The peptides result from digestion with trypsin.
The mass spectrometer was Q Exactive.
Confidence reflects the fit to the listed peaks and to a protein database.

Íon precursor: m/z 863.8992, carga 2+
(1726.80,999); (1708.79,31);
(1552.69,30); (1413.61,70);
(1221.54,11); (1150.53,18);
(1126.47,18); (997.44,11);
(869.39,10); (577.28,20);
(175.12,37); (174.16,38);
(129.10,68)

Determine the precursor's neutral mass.
With 1.00728 as the proton mass, (m/z − 1.00728) × 2 = 1725.784 Da.

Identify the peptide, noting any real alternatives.
LAEMREQYEAMAER (almost certain)

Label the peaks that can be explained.
175.12 y1 | 577.28 y5 | 869.39 y7 | 997.44 y8 | 1126.47 y9 | 1413.61 y11 | 1150.53 b9 | 1221.54 b10 | 1552.69 b13

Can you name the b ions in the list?
b9, b10 and b13.

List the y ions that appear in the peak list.
y1, y5, y7, y8, y9 and y11.

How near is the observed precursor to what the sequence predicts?
The calculated m/z comes out at 863.8980, for an error of +1.4 ppm.

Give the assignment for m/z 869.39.
Ion y7 is the peak at m/z 869.39: the last 7 residues (YEAMAER), charge 1+.